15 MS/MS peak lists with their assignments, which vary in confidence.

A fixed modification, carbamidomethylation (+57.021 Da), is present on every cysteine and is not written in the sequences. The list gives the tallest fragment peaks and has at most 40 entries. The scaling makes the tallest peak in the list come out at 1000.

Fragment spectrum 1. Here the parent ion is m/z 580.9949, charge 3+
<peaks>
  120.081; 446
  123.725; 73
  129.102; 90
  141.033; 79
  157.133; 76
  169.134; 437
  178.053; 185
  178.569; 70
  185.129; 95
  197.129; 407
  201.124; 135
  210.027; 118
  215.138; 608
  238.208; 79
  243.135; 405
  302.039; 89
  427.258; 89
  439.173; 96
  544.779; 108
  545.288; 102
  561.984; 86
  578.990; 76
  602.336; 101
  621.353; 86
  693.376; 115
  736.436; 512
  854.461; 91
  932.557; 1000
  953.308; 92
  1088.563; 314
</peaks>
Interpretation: LELAILSFFEQFRK
Probability: 0.90
Other possibilities: none
PTMs: none; Calculated mass: 1739.9610 Da; Species: Nematostella vectensis
Assignments: 854.461 is y6, 1088.563 is y8 +SF, 544.779 is y8++, 693.376 is y11++ +AIL, 243.135 is b2 +LE, 427.258 is b4 +LA, 129.102 is y1-H2O, 215.138 is a2, 120.081 is F immonium

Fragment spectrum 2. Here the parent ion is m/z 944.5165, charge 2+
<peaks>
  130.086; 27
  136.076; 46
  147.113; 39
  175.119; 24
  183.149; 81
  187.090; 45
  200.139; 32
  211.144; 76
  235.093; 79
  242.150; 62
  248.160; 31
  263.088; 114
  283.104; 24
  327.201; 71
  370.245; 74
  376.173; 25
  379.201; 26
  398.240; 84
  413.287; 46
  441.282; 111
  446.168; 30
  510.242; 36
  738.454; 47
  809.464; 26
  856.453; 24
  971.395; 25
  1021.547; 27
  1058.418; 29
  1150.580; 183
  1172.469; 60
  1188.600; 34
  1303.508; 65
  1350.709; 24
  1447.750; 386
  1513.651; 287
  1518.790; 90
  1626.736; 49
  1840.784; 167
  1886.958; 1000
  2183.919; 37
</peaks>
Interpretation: AKGLAPSLPEDLYCLIK
Probability: 0.90
Other possibilities: none
PTMs: only the fixed ones; Calculated mass: 1887.0176 Da; Species: Nematostella vectensis
Assignments: 147.113 is y1 +K, 809.464 is y6, 1150.580 is y9 +PED, 1350.709 is y11 +SL, 1447.750 is y12 +P, 1518.790 is y13 +A, 200.139 is b2 +AK, 370.245 is b4 +GL, 441.282 is b5 +A, 738.454 is b8 +PSL, 130.086 is y1-NH3, 413.287 is a5, 242.150 is GLA internal, 136.076 is Y immonium

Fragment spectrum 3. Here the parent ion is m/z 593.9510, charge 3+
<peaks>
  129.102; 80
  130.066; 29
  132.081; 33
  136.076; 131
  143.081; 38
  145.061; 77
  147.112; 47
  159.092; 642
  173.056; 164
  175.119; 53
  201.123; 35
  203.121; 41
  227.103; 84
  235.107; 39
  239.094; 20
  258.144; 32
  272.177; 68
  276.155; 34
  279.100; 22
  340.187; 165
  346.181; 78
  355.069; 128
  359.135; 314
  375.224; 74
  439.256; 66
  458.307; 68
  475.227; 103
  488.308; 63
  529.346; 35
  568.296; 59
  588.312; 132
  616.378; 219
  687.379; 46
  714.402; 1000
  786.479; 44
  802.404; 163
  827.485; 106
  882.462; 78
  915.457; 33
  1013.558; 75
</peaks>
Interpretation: YDATADDLIDVIEGNR
Probability: 0.90
Other possibilities: none
PTMs: none; Calculated mass: 1778.8323 Da; Species: Nematostella vectensis
Assignments: 175.119 is y1 +R, 346.181 is y3 +GN, 475.227 is y4 +E, 588.312 is y5 +I, 687.379 is y6 +V, 802.404 is y7 +D, 279.100 is b2 +YD, 136.076 is Y immonium

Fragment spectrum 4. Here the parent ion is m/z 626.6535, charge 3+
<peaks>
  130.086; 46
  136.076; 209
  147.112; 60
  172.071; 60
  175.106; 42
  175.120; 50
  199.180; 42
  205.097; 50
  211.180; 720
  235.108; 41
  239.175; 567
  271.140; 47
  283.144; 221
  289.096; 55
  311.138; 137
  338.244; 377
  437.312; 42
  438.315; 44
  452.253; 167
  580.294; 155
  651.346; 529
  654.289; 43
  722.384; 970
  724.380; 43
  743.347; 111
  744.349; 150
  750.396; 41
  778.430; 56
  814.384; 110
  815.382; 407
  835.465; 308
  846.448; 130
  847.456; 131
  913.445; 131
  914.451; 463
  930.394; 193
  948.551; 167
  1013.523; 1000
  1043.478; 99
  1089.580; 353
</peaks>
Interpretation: YFASQGFELIAAQSFAK
Probability: 0.99
Other possibilities: none
PTMs: none; Calculated mass: 1876.9359 Da; Species: Nematostella vectensis
Assignments: 147.112 is y1 +K, 452.253 is y4 +SFA, 651.346 is y6 +AQ, 722.384 is y7 +A, 835.465 is y8 +I, 948.551 is y9 +L, 311.138 is b2 +YF, 654.289 is b6, 930.394 is b8 +FE, 1043.478 is b9 +L, 130.086 is y1-NH3, 283.144 is a2, 271.140 is AAQ internal, 136.076 is Y immonium

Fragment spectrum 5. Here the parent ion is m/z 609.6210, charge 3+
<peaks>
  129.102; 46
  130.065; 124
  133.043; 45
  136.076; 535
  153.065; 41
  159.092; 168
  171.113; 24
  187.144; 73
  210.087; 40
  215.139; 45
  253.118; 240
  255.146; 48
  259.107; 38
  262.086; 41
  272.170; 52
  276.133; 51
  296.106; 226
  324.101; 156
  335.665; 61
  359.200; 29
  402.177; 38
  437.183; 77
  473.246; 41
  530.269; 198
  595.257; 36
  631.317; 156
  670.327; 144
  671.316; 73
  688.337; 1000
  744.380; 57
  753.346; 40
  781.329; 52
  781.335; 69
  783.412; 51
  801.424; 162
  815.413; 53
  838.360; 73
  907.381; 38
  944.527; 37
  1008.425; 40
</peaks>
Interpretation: CYITGWGSTIGTGNSPR
Probability: 0.99
Other possibilities: none
PTMs: only the fixed ones; Calculated mass: 1825.8417 Da; Species: Nematostella vectensis
Assignments: 272.170 is y2 +PR, 359.200 is y3 +S, 473.246 is y4 +N, 530.269 is y5 +G, 631.317 is y6 +T, 688.337 is y7 +G, 801.424 is y8 +I, 324.101 is b2 +CY, 437.183 is b3 +I, 595.257 is b5 +TG, 781.335 is b6 +W, 838.360 is b7 +G, 255.146 is y2-NH3, 670.327 is y7-H2O, 671.316 is y7-NH3, 335.665 is y7-H2O++, 783.412 is y8-H2O, 907.381 is b8-H2O, 1008.425 is b9-H2O, 133.043 is a1, 296.106 is a2, 171.113 is IG internal, 187.144 is IT-CO internal, 215.139 is IT internal, 402.177 is TGWG internal, 136.076 is Y immonium, 159.092 is W immonium

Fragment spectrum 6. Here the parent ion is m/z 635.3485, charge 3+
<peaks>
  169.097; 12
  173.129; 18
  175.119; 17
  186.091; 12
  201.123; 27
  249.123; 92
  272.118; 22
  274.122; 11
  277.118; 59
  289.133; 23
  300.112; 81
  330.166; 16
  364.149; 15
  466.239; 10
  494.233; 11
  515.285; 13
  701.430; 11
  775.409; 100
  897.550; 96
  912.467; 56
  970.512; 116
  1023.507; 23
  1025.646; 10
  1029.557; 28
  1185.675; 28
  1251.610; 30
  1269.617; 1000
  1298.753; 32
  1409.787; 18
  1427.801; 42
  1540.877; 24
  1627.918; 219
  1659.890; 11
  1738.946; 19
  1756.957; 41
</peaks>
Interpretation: FESLELCKPVLQQGKK
Probability: 0.99
Other possibilities: none
PTMs: only the fixed ones; Calculated mass: 1903.0237 Da; Species: Nematostella vectensis
Assignments: 701.430 is y6, 897.550 is y8 +PV, 1025.646 is y9 +K, 1185.675 is y10 +C, 1298.753 is y11 +L, 1427.801 is y12 +E, 1540.877 is y13 +L, 1627.918 is y14 +S, 1756.957 is y15 +E, 277.118 is b2 +FE, 364.149 is b3 +S, 1409.787 is y12-H2O, 1738.946 is y15-H2O, 249.123 is a2, 330.166 is ESL internal

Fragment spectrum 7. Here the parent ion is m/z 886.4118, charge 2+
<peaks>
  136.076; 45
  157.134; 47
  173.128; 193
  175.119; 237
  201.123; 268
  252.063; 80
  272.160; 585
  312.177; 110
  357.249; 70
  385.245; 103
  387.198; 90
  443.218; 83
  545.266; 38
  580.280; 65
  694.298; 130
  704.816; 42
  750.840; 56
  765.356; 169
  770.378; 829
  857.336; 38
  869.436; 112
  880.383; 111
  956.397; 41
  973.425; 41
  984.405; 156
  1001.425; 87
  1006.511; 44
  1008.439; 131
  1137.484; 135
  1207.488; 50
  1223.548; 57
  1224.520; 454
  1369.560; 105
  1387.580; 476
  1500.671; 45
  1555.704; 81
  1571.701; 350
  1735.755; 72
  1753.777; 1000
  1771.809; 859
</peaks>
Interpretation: TVAIYSEQDANHMHR
Probability: 0.99
Other possibilities: none
PTMs: none; Calculated mass: 1770.8108 Da
Assignments: 175.119 is y1 +R, 312.177 is y2 +H, 443.218 is y3 +M, 580.280 is y4 +H, 765.356 is y6 +AN, 880.383 is y7 +D, 1008.439 is y8 +Q, 1137.484 is y9 +E, 1224.520 is y10 +S, 1387.580 is y11 +Y, 694.298 is y11++, 1500.671 is y12 +I, 750.840 is y12++, 1571.701 is y13 +A, 201.123 is b2 +TV, 272.160 is b3 +A, 385.245 is b4 +I, 1207.488 is y10-NH3, 1369.560 is y11-H2O, 173.128 is a2, 357.249 is a4, 1771.809 is p, 136.076 is Y immonium

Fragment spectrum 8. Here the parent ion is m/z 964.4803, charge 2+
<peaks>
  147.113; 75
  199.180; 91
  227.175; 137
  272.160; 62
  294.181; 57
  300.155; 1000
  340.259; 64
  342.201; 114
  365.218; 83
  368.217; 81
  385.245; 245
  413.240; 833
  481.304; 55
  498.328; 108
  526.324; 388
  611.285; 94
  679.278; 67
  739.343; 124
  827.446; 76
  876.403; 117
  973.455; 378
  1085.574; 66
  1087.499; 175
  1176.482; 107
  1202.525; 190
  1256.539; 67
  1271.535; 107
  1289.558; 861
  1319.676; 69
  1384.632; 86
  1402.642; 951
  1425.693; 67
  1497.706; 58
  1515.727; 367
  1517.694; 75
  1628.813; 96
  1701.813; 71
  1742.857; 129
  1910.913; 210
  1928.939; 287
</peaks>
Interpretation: ADLLIISDNPHQMDAFK
Probability: 0.99
Other possibilities: none
PTMs: none; Calculated mass: 1926.9509 Da
Assignments: 147.113 is y1 +K, 294.181 is y2 +F, 365.218 is y3 +A, 611.285 is y5 +MD, 739.343 is y6 +Q, 876.403 is y7 +H, 973.455 is y8 +P, 1087.499 is y9 +N, 1202.525 is y10 +D, 1289.558 is y11 +S, 1402.642 is y12 +I, 1515.727 is y13 +I, 1628.813 is y14 +L, 300.155 is b3 +ADL, 413.240 is b4 +L, 526.324 is b5 +I, 1384.632 is y12-H2O, 1497.706 is y13-H2O, 272.160 is a3, 385.245 is a4, 498.328 is a5, 199.180 is LL-CO internal, 227.175 is LL internal, 340.259 is LLI internal, 342.201 is DLL internal

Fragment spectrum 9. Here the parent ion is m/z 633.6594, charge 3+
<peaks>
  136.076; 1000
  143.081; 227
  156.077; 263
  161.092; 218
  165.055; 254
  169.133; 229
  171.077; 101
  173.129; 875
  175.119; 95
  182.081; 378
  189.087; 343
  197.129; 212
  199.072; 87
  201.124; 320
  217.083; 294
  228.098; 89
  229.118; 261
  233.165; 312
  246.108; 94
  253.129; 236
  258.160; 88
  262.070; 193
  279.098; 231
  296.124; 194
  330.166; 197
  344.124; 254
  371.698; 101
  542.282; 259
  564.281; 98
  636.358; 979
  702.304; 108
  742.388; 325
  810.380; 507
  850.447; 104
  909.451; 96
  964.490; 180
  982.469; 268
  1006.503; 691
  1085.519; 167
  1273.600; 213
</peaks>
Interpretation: TVELDTYLNDVPVQHR
Probability: 0.90
Other possibilities: none
PTMs: none; Calculated mass: 1897.9534 Da; Species: Nematostella vectensis
Assignments: 175.119 is y1 +R, 636.358 is y5, 850.447 is y7 +DV, 964.490 is y8 +N, 201.124 is b2 +TV, 330.166 is b3 +E, 173.129 is a2, 136.076 is Y immonium

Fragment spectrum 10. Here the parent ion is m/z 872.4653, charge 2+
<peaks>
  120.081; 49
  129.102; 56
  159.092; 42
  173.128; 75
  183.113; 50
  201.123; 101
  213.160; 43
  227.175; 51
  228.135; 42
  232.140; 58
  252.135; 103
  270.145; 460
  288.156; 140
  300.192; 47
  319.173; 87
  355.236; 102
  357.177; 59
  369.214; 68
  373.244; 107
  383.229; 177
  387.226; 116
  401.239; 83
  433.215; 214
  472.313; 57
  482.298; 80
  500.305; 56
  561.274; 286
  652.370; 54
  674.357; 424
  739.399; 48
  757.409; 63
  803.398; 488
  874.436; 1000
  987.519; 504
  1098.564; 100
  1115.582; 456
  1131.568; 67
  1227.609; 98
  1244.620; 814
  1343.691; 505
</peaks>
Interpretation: LSSIVEQLAELQNSGR
Probability: 0.99
Other possibilities: none
PTMs: none; Calculated mass: 1742.9163 Da; Species: Nematostella vectensis
Assignments: 232.140 is y2 +GR, 319.173 is y3 +S, 433.215 is y4 +N, 561.274 is y5 +Q, 674.357 is y6 +L, 803.398 is y7 +E, 874.436 is y8 +A, 987.519 is y9 +L, 1115.582 is y10 +Q, 1244.620 is y11 +E, 1343.691 is y12 +V, 201.123 is b2 +LS, 288.156 is b3 +S, 401.239 is b4 +I, 500.305 is b5 +V, 757.409 is b7 +EQ, 183.113 is b2-H2O, 270.145 is b3-H2O, 383.229 is b4-H2O, 482.298 is b5-H2O, 739.399 is b7-H2O, 173.128 is a2, 373.244 is a4, 472.313 is a5, 213.160 is IV internal, 300.192 is SIV internal, 357.177 is VEQ internal, 387.226 is SSIV internal

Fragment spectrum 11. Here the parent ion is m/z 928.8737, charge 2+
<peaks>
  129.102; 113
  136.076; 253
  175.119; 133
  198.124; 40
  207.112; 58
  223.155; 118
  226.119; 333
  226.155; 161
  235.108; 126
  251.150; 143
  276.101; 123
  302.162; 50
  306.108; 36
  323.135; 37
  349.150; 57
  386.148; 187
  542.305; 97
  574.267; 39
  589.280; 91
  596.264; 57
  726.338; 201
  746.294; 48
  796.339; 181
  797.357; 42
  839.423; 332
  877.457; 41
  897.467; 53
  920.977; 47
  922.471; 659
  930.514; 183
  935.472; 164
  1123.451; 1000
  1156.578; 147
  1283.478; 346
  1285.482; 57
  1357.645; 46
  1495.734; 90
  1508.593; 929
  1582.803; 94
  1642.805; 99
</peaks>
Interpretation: YANPQCPDDAEEYER
Probability: 0.99
Other possibilities: none
PTMs: only the fixed ones; Calculated mass: 1855.7319 Da; Species: Nematostella vectensis
Assignments: 175.119 is y1 +R, 596.264 is y4 +EYE, 796.339 is y6 +AE, 1123.451 is y9 +PDD, 1283.478 is y10 +C, 1508.593 is y12 +PQ, 235.108 is b2 +YA, 349.150 is b3 +N, 574.267 is b5 +PQ, 746.294 is y12-NH3++, 207.112 is a2, 198.124 is PQ-CO internal, 226.119 is PQ internal, 386.148 is PQC internal, 136.076 is Y immonium

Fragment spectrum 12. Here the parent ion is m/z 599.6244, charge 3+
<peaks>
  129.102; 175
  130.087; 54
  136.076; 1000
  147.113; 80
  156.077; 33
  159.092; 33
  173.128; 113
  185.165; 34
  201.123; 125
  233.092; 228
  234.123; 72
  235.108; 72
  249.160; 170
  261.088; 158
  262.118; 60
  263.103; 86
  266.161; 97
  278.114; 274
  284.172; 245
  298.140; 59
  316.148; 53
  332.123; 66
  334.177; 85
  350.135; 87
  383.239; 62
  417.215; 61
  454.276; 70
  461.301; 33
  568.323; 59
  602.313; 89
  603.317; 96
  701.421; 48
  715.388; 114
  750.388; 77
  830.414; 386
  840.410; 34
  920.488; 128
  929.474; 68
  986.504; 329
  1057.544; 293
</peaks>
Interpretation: YNFDSLAGVDFNAVHK
Probability: 0.99
Other possibilities: none
PTMs: none; Calculated mass: 1795.8529 Da; Species: Nematostella vectensis
Assignments: 147.113 is y1 +K, 284.172 is y2 +H, 383.239 is y3 +V, 454.276 is y4 +A, 568.323 is y5 +N, 715.388 is y6 +F, 830.414 is y7 +D, 929.474 is y8 +V, 986.504 is y9 +G, 1057.544 is y10 +A, 278.114 is b2 +YN, 129.102 is y1-H2O, 130.087 is y1-NH3, 266.161 is y2-H2O, 261.088 is b2-NH3, 173.128 is SL-CO internal, 201.123 is SL internal, 234.123 is NF-CO internal, 235.108 is FD-CO internal, 262.118 is NF internal, 263.103 is FD internal, 298.140 is DSL-H2O internal, 316.148 is DSL internal, 332.123 is FDS-H2O internal, 350.135 is FDS internal, 136.076 is Y immonium

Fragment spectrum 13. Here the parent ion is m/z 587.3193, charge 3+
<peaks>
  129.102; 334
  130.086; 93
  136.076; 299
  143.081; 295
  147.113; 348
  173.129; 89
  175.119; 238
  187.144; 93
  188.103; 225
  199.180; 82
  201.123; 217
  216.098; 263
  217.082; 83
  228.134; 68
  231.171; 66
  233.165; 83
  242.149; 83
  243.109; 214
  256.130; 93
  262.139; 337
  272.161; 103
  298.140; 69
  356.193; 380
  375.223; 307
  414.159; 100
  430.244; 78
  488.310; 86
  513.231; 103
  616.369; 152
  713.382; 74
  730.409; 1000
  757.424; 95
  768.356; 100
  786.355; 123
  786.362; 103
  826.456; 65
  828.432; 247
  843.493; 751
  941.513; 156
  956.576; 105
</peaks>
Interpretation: NTDTVTATILNQLLDK
Probability: 0.99
Other possibilities: none
PTMs: none; Calculated mass: 1758.9363 Da; Species: Nematostella vectensis
Assignments: 147.113 is y1 +K, 262.139 is y2 +D, 375.223 is y3 +L, 488.310 is y4 +L, 616.369 is y5 +Q, 730.409 is y6 +N, 843.493 is y7 +L, 956.576 is y8 +I, 216.098 is b2 +NT, 129.102 is y1-H2O, 130.086 is y1-NH3, 713.382 is y6-NH3, 414.159 is b4-H2O, 513.231 is b5-H2O, 786.362 is b8-H2O, 188.103 is a2, 173.129 is TV-CO internal, 201.123 is TV internal, 217.082 is TD internal, 228.134 is LN internal, 242.149 is QL internal, 243.109 is NQ internal, 272.161 is VTA internal, 356.193 is LNQ internal

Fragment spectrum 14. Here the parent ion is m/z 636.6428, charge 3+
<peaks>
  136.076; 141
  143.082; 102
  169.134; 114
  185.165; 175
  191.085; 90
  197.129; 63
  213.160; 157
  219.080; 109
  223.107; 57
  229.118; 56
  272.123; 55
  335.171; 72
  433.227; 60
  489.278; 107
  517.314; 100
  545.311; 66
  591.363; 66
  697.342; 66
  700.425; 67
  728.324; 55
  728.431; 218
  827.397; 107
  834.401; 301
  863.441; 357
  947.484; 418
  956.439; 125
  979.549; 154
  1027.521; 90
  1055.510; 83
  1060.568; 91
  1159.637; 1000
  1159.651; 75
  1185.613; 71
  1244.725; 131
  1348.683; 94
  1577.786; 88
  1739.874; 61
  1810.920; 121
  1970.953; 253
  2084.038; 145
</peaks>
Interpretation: DSQSTAYKYDFLTVNR
Probability: 0.60
Other possibilities: something unlisted (0.40)
Assignments: 489.278 is y4, 1027.521 is y8, 1577.786 is y13, 136.076 is Y immonium

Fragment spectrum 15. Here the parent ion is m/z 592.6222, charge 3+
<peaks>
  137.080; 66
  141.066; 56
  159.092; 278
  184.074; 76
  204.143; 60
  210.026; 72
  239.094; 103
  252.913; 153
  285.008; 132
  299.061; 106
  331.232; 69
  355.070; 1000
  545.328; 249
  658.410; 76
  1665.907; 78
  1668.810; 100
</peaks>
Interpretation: GEGLDEAMEWLVDALK
Probability: 0.60
Other possibilities: something unlisted (0.40)
Assignments: 331.232 is y3 +ALK, 545.328 is y5 +VD, 658.410 is y6 +L, 159.092 is W immonium

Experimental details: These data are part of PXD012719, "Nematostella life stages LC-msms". Taxonomy: Nematostella vectensis. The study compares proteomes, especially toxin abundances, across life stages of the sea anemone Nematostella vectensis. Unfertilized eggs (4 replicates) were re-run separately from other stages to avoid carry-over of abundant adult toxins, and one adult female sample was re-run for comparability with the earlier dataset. Cleaved with trypsin. Instrument: Q Exactive. The peak lists were processed by MaxQuant, which moves fragments of known charge to their 1+ m/z.